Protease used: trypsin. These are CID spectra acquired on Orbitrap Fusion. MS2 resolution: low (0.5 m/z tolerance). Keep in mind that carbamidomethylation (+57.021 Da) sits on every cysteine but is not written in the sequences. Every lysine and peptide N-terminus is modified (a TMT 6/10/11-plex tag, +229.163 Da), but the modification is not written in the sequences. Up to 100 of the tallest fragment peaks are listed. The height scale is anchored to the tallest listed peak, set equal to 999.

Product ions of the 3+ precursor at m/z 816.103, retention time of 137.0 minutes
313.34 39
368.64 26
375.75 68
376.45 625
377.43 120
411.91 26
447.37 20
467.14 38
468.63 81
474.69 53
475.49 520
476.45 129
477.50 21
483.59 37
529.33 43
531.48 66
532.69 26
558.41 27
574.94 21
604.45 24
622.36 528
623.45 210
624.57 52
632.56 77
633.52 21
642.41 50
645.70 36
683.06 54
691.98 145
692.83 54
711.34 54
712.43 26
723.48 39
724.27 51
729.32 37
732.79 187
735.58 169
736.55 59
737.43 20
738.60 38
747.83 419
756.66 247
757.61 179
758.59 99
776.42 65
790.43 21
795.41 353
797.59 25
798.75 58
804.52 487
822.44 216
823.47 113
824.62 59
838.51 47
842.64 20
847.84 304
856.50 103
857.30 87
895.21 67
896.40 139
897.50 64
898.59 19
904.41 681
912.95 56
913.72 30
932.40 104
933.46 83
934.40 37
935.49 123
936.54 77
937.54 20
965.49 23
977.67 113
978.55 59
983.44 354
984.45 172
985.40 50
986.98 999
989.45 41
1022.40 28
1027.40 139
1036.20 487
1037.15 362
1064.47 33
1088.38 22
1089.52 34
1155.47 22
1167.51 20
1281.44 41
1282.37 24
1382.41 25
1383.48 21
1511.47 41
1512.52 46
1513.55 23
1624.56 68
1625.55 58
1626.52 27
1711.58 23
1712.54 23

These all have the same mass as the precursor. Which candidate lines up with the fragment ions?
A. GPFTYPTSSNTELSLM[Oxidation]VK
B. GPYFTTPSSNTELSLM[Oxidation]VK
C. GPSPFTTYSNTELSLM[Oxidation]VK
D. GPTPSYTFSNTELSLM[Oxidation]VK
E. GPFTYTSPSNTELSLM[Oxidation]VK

Best fit: E

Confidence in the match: firm
Assigned peaks: 376.45 = y1, 475.49 = y2, 622.36 = y3, 735.58 = y4, 822.44 = y5, 935.49 = y6, 468.63 = y6 2+, 1064.47 = y7, 732.79 = y11 2+, 531.48 = b3, 795.41 = b5, 896.40 = b6, 983.44 = b7, 1167.51 = b9, 691.98 = b11 2+, 756.66 = b12 2+, 856.50 = b14 2+, 912.95 = b15 2+, 1036.20 = b17 2+, 965.49 = b7-H2O, 977.67 = b16-H2O 2+, 1027.40 = b17-H2O 2+ or b17-NH3 2+, 377.43 = y1 iso1, 476.45 = y2 iso1, 623.45 = y3 iso1, 736.55 = y4 iso1, 823.47 = y5 iso1, 897.50 = b6 iso1, 936.54 = y6 iso1, 984.45 = b7 iso1